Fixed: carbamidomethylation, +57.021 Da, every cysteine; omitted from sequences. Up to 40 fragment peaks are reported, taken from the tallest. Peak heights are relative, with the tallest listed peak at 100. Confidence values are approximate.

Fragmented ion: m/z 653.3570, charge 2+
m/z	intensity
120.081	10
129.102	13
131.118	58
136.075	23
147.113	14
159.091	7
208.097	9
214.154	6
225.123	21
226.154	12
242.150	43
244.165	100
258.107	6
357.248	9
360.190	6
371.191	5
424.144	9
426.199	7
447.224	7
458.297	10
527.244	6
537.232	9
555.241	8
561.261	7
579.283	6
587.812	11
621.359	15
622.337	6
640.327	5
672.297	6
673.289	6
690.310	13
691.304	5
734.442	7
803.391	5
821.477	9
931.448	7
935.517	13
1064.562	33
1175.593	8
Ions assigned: 147.113 = y1; 244.165 = y2; 357.248 = y3; 458.297 = y4; 621.359 = y5; 734.442 = y6; 821.477 = y7; 935.517 = y8; 1064.562 = y9; 242.150 = b2; 371.191 = b3; 129.102 = y1-H2O; 226.154 = y2-H2O; 1175.593 = y10-NH3; 587.812 = y10-H2O^2+; 225.123 = b2-NH3; 555.241 = b5-NH3; 931.448 = b8-H2O; 214.154 = a2; 258.107 = internal QE; 136.075 = imm(Y)
Ranked matches: {"LQENSLYTIPK": "confident, 99%"}
Mods: none
Molecular formula: C59H96N14O19
Theoretical neutral mass: 1304.6976 Da
Error: +1.4 ppm
Source protein: Platelet glycoprotein Ib alpha chain (GP1BA, P07359)
Protein positions: 195-205
Species: Homo sapiens
Measured neutral mass: 1304.699 Da
Order not fixed by the main ion series: L1-Q2

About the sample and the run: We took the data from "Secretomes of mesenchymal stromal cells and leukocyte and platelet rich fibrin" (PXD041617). Source organism: Homo sapiens. The protein sample was treated with trypsin for digestion. Spectra were recorded on LTQ Orbitrap Elite using HCD fragmentation.